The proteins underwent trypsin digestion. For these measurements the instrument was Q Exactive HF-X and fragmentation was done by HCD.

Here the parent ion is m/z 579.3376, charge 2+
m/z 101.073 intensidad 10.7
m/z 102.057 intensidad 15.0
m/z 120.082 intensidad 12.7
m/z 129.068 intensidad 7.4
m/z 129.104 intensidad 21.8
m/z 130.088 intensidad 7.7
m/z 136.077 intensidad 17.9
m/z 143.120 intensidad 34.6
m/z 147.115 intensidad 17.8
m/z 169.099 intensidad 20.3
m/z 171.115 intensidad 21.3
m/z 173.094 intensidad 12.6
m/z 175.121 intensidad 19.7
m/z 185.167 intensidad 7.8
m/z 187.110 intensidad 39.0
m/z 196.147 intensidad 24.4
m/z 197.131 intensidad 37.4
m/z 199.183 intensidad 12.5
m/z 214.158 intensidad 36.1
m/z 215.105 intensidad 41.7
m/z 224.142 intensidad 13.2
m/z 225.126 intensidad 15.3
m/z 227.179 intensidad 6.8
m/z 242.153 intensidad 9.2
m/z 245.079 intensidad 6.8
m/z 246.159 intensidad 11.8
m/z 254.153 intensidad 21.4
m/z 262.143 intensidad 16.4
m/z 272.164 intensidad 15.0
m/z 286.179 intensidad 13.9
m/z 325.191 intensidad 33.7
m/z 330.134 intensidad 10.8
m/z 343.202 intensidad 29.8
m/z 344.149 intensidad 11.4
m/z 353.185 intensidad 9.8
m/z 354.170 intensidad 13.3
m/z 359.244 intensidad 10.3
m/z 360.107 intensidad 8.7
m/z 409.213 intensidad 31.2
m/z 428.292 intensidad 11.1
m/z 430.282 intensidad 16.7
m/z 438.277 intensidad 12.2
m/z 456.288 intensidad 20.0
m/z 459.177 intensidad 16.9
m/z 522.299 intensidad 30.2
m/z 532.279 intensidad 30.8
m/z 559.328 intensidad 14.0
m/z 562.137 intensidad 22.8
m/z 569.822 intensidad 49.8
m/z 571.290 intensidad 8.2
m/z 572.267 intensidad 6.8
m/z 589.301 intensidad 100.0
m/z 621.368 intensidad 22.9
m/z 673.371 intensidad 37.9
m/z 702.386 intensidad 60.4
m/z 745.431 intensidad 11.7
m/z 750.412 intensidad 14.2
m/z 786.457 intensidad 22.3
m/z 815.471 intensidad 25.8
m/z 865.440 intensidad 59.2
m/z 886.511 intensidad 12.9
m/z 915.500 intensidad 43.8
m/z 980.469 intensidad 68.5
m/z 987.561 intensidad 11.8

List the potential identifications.
GITALIGPSGSGK
Confidence: firm, 99%
Close rivals: none found

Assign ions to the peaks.
129.104 is y1-H2O, 130.088 is y1-NH3, 143.120 is a2, 147.115 is y1, 171.115 is b2, 187.110 is y2-NH3, 254.153 is b3-H2O, 272.164 is b3, 286.179 is internal ITA, 325.191 is b4-H2O, 343.202 is b4, 428.292 is a5, 438.277 is b5-H2O, 456.288 is b5, 532.279 is y6, 571.290 is y7-H2O, 589.301 is y7, 702.386 is y8, 815.471 is y9, 886.511 is y10, 987.561 is y11
Likely interfering peptide: QIELNEALAR, charge 2, m/z 578.83; its peaks: 175.121 is y1, 242.153 is b2, 246.159 is y2, 359.244 is y3, 430.282 is y4, 559.328 is y5, 673.371 is y6, 786.457 is y7, 915.500 is y8